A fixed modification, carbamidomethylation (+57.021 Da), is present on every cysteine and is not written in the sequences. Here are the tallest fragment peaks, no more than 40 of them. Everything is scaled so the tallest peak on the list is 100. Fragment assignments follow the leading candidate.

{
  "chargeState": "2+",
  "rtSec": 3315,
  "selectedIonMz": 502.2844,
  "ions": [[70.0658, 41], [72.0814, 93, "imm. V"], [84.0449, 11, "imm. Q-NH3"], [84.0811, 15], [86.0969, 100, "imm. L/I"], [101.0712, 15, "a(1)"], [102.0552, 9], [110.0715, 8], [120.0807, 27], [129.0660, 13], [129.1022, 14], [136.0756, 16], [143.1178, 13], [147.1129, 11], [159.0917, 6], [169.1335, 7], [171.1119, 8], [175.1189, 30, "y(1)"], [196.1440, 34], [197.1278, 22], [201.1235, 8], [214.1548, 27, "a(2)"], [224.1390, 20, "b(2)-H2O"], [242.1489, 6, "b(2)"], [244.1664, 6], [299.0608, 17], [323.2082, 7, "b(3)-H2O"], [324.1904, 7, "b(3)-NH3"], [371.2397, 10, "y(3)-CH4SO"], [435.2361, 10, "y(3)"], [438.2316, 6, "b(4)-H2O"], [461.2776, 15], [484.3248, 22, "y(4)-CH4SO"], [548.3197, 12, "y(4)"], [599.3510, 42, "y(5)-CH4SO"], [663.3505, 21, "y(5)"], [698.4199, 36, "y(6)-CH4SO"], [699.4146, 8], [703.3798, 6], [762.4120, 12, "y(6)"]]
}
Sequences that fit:
- QLVDILM(ox)R | firm, 99%
Calculated monoisotopic mass: 1002.5532 Da
Precursor error: +1.0 ppm
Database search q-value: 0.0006
Observed mass: 1002.554 Da

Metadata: The digestion used trypsin. The measurements used Q Exactive as the mass spectrometer and HCD for fragmentation.